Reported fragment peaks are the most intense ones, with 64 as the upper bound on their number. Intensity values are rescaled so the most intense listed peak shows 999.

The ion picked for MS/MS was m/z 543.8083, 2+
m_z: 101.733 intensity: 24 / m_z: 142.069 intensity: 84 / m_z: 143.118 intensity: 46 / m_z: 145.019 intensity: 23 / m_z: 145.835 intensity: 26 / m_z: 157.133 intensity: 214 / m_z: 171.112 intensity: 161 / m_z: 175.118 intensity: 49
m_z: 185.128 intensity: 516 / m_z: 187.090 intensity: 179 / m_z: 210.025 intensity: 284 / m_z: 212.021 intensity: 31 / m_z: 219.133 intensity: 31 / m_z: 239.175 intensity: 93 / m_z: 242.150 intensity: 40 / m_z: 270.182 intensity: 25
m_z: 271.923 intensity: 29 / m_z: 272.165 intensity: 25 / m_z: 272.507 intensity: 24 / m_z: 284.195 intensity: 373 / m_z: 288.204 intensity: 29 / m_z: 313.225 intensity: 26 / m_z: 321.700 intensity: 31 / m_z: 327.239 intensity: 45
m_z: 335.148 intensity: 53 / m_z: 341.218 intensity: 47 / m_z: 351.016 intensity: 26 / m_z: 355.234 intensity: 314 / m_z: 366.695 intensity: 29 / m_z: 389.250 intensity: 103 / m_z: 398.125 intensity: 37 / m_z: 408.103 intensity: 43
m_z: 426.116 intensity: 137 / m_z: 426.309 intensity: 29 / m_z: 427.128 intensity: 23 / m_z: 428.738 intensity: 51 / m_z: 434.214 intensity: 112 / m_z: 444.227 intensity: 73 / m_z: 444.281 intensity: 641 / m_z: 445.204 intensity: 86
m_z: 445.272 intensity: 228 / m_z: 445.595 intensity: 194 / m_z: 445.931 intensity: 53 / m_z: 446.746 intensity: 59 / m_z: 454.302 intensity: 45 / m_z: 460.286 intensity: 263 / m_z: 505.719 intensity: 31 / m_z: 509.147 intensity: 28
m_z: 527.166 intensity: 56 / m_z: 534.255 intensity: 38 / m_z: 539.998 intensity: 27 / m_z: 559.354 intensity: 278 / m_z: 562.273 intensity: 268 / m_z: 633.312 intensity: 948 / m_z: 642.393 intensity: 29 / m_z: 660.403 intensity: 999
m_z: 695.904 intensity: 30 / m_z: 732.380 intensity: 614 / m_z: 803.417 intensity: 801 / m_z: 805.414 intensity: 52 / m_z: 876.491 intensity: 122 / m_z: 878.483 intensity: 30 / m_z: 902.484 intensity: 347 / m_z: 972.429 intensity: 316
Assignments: 175.118 (y1) | 335.148 (y2) | 434.214 (y3) | 562.273 (y4) | 633.312 (y5) | 732.380 (y6) | 366.695 (y6++) | 803.417 (y7) | 902.484 (y8) | 185.128 (b2) | 284.195 (b3) | 355.234 (b4) | 454.302 (b5) | 157.133 (a2) | 327.239 (a4) | 426.309 (a5) | 143.118 (internal AV-CO) | 171.112 (internal AV) | 242.150 (internal AVA) | 270.182 (internal VAV) | 341.218 (internal AVAV)
Ranking:
1. LAVAVAQVC[Carbamidomethyl]R | 99%
Modified residues: carbamidomethylation on C9 | Error: +0.5 ppm | Explained intensity: 50% | From protein: Pulmonary surfactant-associated protein B (SFTPB, P07988) | Residues: 227-236 | Species: Homo sapiens | Measured neutral mass: 1085.602 Da | Termini: one end was not made by the enzyme

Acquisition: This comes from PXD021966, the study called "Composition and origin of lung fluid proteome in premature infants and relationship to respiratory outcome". The sample under study is from Homo sapiens. Global proteomics of tracheal aspirate and plasma from intubated extremely premature infants with lung injury, to find the composition and origin of lung fluid proteins and candidate biomarkers of later respiratory outcome. This deposit contains tracheal aspirate and plasma runs from different infants. Sample conditions: material: tracheal aspirate; clinical group: intubated premature infant with lung injury. Proteolysis was carried out with trypsin. Mass spectrometer: Q Exactive. Fragmentation method: HCD.